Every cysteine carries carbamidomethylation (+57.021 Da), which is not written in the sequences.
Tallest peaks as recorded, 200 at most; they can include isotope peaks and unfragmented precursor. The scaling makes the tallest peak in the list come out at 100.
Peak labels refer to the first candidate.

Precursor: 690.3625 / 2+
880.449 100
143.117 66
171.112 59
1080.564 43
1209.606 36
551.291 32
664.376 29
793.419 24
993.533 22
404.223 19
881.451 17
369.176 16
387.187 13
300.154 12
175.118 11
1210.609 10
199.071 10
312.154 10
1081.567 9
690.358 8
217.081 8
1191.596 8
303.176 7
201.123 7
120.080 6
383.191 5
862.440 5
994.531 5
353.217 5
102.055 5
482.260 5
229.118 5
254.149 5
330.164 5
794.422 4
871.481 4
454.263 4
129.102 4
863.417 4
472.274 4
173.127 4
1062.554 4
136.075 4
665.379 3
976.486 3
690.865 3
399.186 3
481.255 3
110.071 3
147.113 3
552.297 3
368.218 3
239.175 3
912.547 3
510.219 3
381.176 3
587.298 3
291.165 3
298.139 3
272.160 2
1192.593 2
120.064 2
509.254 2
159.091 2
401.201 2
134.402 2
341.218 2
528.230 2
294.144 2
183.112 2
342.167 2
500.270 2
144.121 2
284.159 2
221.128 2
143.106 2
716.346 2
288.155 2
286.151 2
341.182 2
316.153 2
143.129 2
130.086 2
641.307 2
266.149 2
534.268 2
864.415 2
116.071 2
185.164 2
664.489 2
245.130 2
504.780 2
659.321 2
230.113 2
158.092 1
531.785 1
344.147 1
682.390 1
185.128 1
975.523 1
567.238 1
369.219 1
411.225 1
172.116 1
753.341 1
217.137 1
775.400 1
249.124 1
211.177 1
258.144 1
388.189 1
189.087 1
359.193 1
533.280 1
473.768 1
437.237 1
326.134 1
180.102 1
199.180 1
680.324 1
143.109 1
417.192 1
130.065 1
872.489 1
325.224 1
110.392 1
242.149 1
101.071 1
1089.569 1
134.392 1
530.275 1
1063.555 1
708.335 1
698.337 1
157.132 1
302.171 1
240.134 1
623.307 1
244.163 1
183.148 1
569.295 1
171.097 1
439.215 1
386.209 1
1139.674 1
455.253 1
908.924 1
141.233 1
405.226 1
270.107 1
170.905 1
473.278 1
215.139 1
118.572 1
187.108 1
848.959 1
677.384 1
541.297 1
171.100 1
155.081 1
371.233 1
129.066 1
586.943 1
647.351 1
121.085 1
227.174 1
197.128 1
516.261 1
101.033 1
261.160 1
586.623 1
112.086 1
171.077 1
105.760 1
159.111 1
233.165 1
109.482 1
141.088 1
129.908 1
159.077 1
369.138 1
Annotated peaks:
m/z 880.449: y7
m/z 143.117: a2
m/z 171.112: b2
m/z 1080.564: y9
m/z 1209.606: y10
m/z 551.291: y4
m/z 664.376: y5
m/z 793.419: y6
m/z 993.533: y8
m/z 404.223: y3
m/z 881.451: y7+i
m/z 369.176: b4-18
m/z 387.187: b4
m/z 300.154: b3
m/z 175.118: y1
m/z 1210.609: y10+i
m/z 199.071: int(ES-18)
m/z 312.154: int(ESL-18)
m/z 1081.567: y9+i
m/z 690.358: p^2
m/z 217.081: int(ES)
m/z 1191.596: y10-18
m/z 303.176: y2
m/z 201.123: int(SL)
m/z 120.080: imm. F
m/z 862.440: y7-18
m/z 994.531: y8+i
m/z 102.055: imm. E
m/z 482.260: b5-18
m/z 229.118: int(VE)
m/z 330.164: int(ESL)
m/z 794.422: y6+i
m/z 863.417: y7-17
m/z 472.274: a5
m/z 173.127: int(SL-28)
m/z 1062.554: y9-18
m/z 665.379: y5+i
m/z 976.486: b9
m/z 690.865: p^2+i
m/z 552.297: y4+i
m/z 587.298: b6
m/z 272.160: a3
m/z 1192.593: y10-18+i
m/z 183.112: int(SL-18)
m/z 500.270: b5
m/z 144.121: a2+i
m/z 221.128: int(FT-28)
m/z 716.346: b7
m/z 288.155: int(SLS)
m/z 286.151: y2-17
m/z 534.268: y4-17
m/z 864.415: y7-17+i
m/z 230.113: int(TQ)
m/z 158.092: y1-17
m/z 531.785: y9-18^2
m/z 975.523: y8-18
m/z 172.116: b2+i
m/z 775.400: y6-18
m/z 249.124: int(FT)
m/z 388.189: b4+i
m/z 189.087: int(ES-28)
m/z 359.193: a4
m/z 533.280: y4-18
m/z 101.071: imm. Q
m/z 1063.555: y9-18+i
m/z 698.337: b7-18
m/z 569.295: b6-18
m/z 386.209: y3-18
m/z 405.226: y3+i
m/z 473.278: a5+i
m/z 647.351: y5-17
m/z 121.085: imm. F+i
m/z 261.160: int(LF)
m/z 112.086: imm. R-17
m/z 233.165: int(LF-28)
Sequence: AVESLSELFTQR [secure, 99%]
Modifications: none
Precursor error: +0.9 ppm
Matched intensity: 80%
Cleavages seen: 10 of 11
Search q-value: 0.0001
Source protein: Stomatal closure-related actin-binding protein 1 (AXG93_402s1170, A0A176WCP6)
Location: 127-138
Order not shown by the fragments: A1-V2

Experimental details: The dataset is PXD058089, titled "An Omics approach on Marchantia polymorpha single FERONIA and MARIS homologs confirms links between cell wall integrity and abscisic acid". Origin (species): Marchantia polymorpha. Conditions of this sample: run type: fraction series; material: thallus with rhizoids; pooled conditions: Tak-1, Tak-2, Mpfer-1, Mpmri-1; extract: strong cation exchange fractionation; fraction: SCX fraction 7. Enzymatic digestion was performed using trypsin. Tandem mass spectra were obtained on Q Exactive Plus by means of HCD fragmentation.